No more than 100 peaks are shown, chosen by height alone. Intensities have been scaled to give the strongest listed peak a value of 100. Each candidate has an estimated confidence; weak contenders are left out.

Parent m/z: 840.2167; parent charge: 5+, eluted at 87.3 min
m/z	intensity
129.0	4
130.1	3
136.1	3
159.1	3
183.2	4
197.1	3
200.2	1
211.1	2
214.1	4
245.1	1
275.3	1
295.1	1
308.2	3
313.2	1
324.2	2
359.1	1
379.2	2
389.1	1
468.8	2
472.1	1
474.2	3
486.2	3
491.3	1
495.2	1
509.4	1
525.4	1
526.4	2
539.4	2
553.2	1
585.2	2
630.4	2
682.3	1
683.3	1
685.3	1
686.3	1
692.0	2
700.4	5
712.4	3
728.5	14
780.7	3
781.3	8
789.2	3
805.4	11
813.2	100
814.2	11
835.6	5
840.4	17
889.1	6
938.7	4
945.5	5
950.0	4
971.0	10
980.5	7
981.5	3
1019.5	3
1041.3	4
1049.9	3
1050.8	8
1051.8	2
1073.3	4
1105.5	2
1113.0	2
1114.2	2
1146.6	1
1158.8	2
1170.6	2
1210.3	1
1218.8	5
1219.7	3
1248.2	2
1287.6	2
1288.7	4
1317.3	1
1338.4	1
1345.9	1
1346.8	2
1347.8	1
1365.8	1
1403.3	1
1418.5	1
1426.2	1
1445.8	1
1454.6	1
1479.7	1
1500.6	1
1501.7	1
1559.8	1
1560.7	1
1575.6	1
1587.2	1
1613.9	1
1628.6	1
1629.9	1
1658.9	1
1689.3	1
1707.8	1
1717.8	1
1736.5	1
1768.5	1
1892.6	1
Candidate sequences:
* VNPSQTHNNLYNWGQESGAPILTDDVSLQVFMDHLKK as its M+1 isotope | 0.70
* VNPSQTHNNLYNWGQESGAPILTDDVSLQ(+0.98)VFMDHLKK | 0.15
Fragment annotation for the leading candidate: 129.0 y1-H2O; 136.1 immonium Y; 159.1 immonium W; 197.1 b2-NH3; 214.1 b2; 692.0 b12^2; 700.4 y18^3; 780.7 y13^2; 813.2 b14^2; 971.0 y26-H2O^3

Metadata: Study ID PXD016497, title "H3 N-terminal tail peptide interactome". Derived from Xenopus laevis. Protein digestion was performed with trypsin. Fragmentation: HCD; instrument: Orbitrap Fusion. Low-resolution MS/MS; allow 0.5 m/z on fragment masses.